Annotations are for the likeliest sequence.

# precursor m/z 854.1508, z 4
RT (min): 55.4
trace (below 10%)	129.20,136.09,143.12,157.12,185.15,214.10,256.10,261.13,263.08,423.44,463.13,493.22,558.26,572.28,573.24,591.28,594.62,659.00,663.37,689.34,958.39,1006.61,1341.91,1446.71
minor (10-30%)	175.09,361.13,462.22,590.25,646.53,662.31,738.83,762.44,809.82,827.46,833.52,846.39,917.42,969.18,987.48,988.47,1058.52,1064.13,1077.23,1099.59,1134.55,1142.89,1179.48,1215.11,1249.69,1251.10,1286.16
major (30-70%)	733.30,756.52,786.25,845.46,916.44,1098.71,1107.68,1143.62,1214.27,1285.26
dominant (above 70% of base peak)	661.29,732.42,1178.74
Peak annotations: y1 175.09; y3 361.13; y4 462.22; y5 590.25; y6 661.29; y7 732.42; y8 845.46; y8^2 423.44; y9 916.44; y10 987.48; y11 1058.52; b2 261.13; b11^2 659.00; b17^2 1006.61; b18^2 1064.13; b19^2 1107.68; b19^3 738.83; b20^2 1142.89; b20^3 762.44; b21^2 1178.74; b21^3 786.25; b22^2 1214.27; b22^3 809.82; b23^2 1249.69; b23^3 833.52; b24^2 1285.26; b25^2 1341.91; y1-H2O 157.12; y5-H2O 572.28; y5-NH3 573.24; b19-H2O^2 1098.71; b14^2 or y8-H2O 827.46; y4+i 463.13; y5+i 591.28; y6+i 662.31; y8+i 846.39; y9+i 917.42; y10+i 988.47
Top candidate: MEAERLAQMQQLSHQDDDSAAAAALAAQTGER, near certain
Monoisotopic mass: 3412.5736 Da; Mass error: +0.2 ppm; Bonds covered: 16 of 31; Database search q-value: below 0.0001; Residues whose order the peaks leave open: M1-E2, A3-Q11, L12-D17, G30-E31

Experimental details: Digestion of the proteins employed trypsin. The peptide ions were fragmented by HCD; the mass spectrometer was Orbitrap Fusion. MS2 resolution: low (0.5 m/z tolerance).